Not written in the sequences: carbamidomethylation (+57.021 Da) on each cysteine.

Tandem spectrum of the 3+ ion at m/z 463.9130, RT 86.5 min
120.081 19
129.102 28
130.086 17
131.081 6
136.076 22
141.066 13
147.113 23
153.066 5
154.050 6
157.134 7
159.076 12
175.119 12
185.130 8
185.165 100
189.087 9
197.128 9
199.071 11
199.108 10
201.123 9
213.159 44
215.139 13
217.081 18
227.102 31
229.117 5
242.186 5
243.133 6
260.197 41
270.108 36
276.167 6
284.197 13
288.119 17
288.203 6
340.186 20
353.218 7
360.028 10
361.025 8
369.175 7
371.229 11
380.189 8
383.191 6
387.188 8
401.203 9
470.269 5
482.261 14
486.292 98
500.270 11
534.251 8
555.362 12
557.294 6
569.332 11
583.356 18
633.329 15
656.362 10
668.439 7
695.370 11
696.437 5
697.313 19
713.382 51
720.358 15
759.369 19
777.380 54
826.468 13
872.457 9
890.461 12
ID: VIASELGSM(ox)PELK
Confidence: almost certain, 99%
Next best: nothing close
Elemental formula: C60H104N14O21S; Mass error: -3.6 ppm; Share of listed intensity explained: 80%; Backbone bonds with an ion: 10 of 12; Species: Homo sapiens; Measured neutral mass: 1388.717 Da; Order not fixed by the main ion series: V1-I2, P10-E11
Ions assigned:
| m/z | ion |
|---|---|
| 185.165 | a2 |
| 486.292 | y4 |
| 777.380 | y7 |
| 713.382 | y7-CH4SO |
| 213.159 | b2 |
| 260.197 | y2 |
| 270.108 | ASE-H2O internal |
| 227.102 | PE internal |
| 129.102 | y1-H2O |
| 147.113 | y1 |
| 340.186 | PEL internal |
| 759.369 | y7-H2O |
| 217.081 | SE internal |
| 288.119 | ASE internal |
| 130.086 | y1-NH3 |
| 720.358 | y6 |
| 633.329 | y5 |
| 482.261 | b5-H2O |
| 141.066 | AS-H2O internal |
| 215.139 | EL-CO internal |
| 826.468 | y8-CH4SO |
| 284.197 | b3 |
| 890.461 | y8 |
| 159.076 | AS internal |
| 695.370 | prec²⁺ |
| 569.332 | y5-CH4SO |
| 500.270 | b5 |
| 371.229 | b4 |
| 199.071 | SE-H2O internal |
| 656.362 | y6-CH4SO |
| 199.108 | PE-CO internal |
| 872.457 | y8-H2O |
| 401.203 | IASE internal |
| 189.087 | SE-CO internal |
| 380.189 | y7-H2O²⁺ |
| 185.130 | IA internal |
| 387.188 | SELG internal |
| 353.218 | b4-H2O |
| 157.134 | IA-CO internal |
| 131.081 | AS-CO internal |
| 243.133 | EL internal |
| 242.186 | y2-H2O |

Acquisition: Taxonomy: Homo sapiens. Digestion was done with trypsin. Fragment ions were generated by HCD.